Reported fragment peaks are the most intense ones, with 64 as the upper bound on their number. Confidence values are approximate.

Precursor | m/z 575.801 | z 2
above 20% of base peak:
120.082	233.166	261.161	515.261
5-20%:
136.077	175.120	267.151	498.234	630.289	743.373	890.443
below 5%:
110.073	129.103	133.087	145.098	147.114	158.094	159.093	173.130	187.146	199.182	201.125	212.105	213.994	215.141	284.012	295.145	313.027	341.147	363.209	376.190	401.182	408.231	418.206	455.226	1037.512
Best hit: IFFIDPNER (prob. 0.99)
PTMs: none
Formula: C54H79N13O15
Explained intensity: 90%
Cleavages seen: 7 of 8
Protein match: YEATS domain-containing protein 4 (YEATS4, O95619)
Protein positions: 102-110
Taxon: Homo sapiens
Fragment assignments: y4 (515.26) | a2 (233.17) | immonium F (120.08) | b2 (261.16) | y7 (890.44) | y5 (630.29) | y6 (743.37) | y1 (175.12) | FF-CO internal (267.15) | y4-NH3 (498.23) | b3 (408.23) | FF internal (295.15) | y8 (1037.51) | FID internal (376.19) | y1-NH3 (158.09) | PNE internal (341.15) | PN internal (212.11) | y3-NH3 (401.18) | y3 (418.21)

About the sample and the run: The sample was sourced from Homo sapiens. Enzyme: trypsin. Precursors were fragmented using HCD.